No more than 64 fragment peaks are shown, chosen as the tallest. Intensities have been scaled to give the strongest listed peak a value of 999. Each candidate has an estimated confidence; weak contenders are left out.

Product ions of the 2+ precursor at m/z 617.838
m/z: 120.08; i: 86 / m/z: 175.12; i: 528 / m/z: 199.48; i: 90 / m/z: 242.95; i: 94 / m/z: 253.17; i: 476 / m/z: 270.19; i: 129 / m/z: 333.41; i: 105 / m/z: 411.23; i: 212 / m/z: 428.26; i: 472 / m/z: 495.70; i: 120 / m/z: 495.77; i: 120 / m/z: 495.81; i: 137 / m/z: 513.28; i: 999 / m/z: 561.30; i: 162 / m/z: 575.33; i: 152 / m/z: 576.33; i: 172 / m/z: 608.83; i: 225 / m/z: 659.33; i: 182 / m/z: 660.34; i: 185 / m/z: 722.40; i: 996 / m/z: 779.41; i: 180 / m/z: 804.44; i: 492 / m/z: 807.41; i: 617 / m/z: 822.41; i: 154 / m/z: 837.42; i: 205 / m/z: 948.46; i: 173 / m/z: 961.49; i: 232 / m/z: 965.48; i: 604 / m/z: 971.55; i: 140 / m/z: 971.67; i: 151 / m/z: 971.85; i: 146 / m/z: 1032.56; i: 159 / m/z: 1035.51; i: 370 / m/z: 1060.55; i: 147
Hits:
  LRQDFFPGVR (secure)
Explained intensity: 72%
Precursor neutral mass: 1233.661 Da
Order not shown by the fragments: P7-G8
Fragment annotation:
ion	m/z
b4	513.28
y6	722.40
b6	807.41
y8	965.48
y1	175.12
b2-NH3	253.17
y4	428.26
b8	961.49
prec-H2O^2	608.83
y4-NH3	411.23
y7	837.42
b5	660.34
y8-NH3	948.46
y9^2	561.30
a9	1032.56
y5	575.33
b9	1060.55
b2	270.19
immonium F	120.08

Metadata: The sample was prepared from Spironucleus salmonicida. Native anti-HA co-immunoprecipitation from wild-type and HA-CHC transgenic S. salmonicida trophozoites without cross-linking; SDS-PAGE, Instant blue staining, in-gel trypsin digestion; label-free LC-MS/MS on Orbitrap Fusion Lumos; Scaffold spectral-count filtering. Sample conditions: extract: native anti-HA co-immunoprecipitation eluate. Proteins were cut into peptides with trypsin. Run on Orbitrap Fusion Lumos.